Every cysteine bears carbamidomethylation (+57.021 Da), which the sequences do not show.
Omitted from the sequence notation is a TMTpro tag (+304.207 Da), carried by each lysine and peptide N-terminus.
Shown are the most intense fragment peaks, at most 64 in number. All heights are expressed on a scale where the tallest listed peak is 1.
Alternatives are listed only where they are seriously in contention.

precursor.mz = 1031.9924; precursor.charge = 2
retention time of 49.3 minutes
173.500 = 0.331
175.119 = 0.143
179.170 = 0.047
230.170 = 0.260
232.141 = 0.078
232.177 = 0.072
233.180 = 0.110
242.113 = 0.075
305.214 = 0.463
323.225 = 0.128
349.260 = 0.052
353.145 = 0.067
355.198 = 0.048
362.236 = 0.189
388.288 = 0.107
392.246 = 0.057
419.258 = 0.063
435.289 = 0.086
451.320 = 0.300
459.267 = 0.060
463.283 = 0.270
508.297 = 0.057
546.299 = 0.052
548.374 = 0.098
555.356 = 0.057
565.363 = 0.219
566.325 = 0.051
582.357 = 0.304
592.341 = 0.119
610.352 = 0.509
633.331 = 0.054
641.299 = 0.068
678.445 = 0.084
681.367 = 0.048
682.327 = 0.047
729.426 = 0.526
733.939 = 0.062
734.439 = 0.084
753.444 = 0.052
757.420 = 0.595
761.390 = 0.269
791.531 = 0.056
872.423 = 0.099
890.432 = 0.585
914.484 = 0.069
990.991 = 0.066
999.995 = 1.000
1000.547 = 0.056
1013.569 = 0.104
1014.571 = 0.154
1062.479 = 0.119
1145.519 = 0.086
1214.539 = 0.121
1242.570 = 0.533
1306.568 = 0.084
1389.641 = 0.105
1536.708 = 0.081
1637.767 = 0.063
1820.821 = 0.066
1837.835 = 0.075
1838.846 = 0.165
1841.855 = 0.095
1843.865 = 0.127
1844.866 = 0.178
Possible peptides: {"GTFFPM(ox)GDEGASSQVGR": 0.99}
Mass error: -2.3 ppm
Explained intensity: 61%
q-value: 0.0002
Taxon: Rattus norvegicus
Order taken from the database: P5-M6, G7-D8, G10-A11, Q14-V15
Fragment assignments: 175.119 (y1), 232.141 (y2), 459.267 (y4), 546.299 (y5), 633.331 (y6), 761.390 (y8), 890.432 (y9), 1062.479 (y11), 1306.568 (y13), 362.236 (b1), 463.283 (b2), 610.352 (b3), 757.420 (b4), 872.423 (y9-H2O), 1145.519 (y12-CH4SO), 1242.570 (y13-CH4SO), 1389.641 (y14-CH4SO), 1536.708 (y15-CH4SO), 592.341 (b3-H2O), 435.289 (a2), 582.357 (a3), 729.426 (a4), 999.995 (parent-CH4SO++), 305.214 (cleaved tag)

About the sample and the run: The sample under study is from Rattus norvegicus. Recorded for this sample: material: whole brain. Digest: trypsin. The spectra come from Orbitrap Fusion, and fragmentation was by HCD.